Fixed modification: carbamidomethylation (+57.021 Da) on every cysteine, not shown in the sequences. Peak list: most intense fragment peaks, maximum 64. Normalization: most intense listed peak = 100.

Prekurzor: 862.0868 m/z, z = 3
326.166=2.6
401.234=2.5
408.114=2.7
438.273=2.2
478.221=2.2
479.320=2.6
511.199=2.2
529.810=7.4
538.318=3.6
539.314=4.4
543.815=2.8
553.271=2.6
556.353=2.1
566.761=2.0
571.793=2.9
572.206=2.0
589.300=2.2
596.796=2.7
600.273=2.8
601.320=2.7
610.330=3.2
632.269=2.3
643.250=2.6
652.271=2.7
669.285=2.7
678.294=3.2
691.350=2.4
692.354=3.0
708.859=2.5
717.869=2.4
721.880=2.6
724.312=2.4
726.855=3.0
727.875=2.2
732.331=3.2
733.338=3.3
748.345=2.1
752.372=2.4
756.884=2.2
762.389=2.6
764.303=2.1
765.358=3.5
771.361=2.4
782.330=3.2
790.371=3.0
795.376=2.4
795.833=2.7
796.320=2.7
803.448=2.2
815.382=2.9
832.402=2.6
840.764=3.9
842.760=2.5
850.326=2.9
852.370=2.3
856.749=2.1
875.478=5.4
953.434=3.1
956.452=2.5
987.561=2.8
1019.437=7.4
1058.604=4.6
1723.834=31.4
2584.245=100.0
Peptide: LTRPYTAAIACYALAVSNHGCM(+15.99)K
How sure: strong, 90%
Close rivals: n/a
Modifications: oxidation on M22
Molecular formula: C111H178N32O33S3
Matched intensity: 44%
Backbone bonds with an ion: 7 of 22
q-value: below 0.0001
Peak labels:
ion	m/z
p	2584.245
b(10)²⁺	529.810
y(9)	1019.437
b(10)	1058.604
b(13)²⁺	726.855
b(9)	987.561
b(12)²⁺	691.350
b(13)-H2O²⁺	717.869
y(4)	511.199
b(7)	803.448
y(10)²⁺	566.761

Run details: Proteins were digested with trypsin. For these measurements the instrument was timsTOF Pro.